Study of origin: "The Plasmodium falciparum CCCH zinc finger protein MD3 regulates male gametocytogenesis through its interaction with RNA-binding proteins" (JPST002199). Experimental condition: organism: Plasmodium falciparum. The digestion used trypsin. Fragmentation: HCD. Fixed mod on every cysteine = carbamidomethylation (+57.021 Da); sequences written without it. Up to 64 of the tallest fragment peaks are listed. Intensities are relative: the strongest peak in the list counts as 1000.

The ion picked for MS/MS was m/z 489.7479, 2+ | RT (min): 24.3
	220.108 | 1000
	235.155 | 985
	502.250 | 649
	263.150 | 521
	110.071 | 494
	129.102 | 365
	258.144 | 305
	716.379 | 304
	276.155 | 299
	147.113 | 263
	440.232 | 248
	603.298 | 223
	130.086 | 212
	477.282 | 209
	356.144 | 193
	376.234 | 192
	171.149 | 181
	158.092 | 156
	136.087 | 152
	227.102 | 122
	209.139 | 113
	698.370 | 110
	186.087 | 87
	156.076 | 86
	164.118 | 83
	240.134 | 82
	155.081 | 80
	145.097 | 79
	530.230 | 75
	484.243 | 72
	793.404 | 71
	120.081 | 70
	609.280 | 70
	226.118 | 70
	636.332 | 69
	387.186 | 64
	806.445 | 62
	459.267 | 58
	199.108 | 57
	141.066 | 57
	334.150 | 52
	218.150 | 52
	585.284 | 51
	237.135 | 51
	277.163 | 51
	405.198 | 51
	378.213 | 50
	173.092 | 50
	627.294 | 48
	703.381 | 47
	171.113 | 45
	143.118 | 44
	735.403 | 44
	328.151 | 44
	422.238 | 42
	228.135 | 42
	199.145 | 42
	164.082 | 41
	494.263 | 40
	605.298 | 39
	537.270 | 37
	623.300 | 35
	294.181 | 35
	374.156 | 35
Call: NAGLEFEAK
Assignment confidence: 0.90
Modified residues: none | Elemental formula: C43H67N11O15 | Mass error: -0.6 ppm | Matched intensity: 14% | Bonds covered: 5 of 8 | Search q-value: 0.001 | Neutral mass: 977.481 Da
What each peak is:
F immonium 120.081
y1-H2O 129.102
y1-NH3 130.086
y1 147.113
a2 158.092
b2 186.087
y2 218.150
y4 494.263
y5-H2O 605.298
y5 623.300
y7 793.404
Probably mixed in: ATAVVDGAFK (2+), giving b2 173.092, y2 294.181, y4 422.238, y5 537.270, y6 636.332, y7 735.403, y8 806.445